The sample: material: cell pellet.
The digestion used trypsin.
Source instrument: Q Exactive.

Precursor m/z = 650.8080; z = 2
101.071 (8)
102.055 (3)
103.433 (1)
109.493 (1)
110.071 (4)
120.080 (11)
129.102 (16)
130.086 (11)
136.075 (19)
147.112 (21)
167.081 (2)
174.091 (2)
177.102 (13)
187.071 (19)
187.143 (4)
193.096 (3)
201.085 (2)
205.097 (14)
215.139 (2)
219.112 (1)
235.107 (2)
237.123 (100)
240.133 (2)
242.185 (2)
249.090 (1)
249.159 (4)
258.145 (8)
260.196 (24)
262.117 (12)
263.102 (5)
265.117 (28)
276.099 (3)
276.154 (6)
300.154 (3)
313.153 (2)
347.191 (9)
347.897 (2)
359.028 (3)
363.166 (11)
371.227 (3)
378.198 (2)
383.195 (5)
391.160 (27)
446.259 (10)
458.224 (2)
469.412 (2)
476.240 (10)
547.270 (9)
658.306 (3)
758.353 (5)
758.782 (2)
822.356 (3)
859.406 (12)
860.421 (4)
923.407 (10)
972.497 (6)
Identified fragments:
a2	237.12
b2	265.12
y1	147.11
imm. Y	136.08
y1-H2O	129.10
y8-CH4SO	859.41
y1-NH3	130.09
y8	923.41
y3	347.19
y5	547.27
y2-H2O	258.15
imm. Q	101.07
y9-CH4SO	972.50
y2	276.15
int. LT-CO	187.14
imm. E	102.06
y7	822.36
y6-NH3	658.31
int. M(ox)Q	276.10
y4-H2O	458.22
int. AE	201.09
int. LT	215.14
b3	378.20
int. TM(ox)	249.09
Likeliest peptide: TYLTM(ox)QAEAEK (very high)
Matched intensity: 58%; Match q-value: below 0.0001; Source protein: Threonine--tRNA ligase (thrS, A0AA87NLQ4); Measured neutral mass: 1299.601 Da; Residues the ladder does not order: T1-Y2, M5-Q6, A7-E8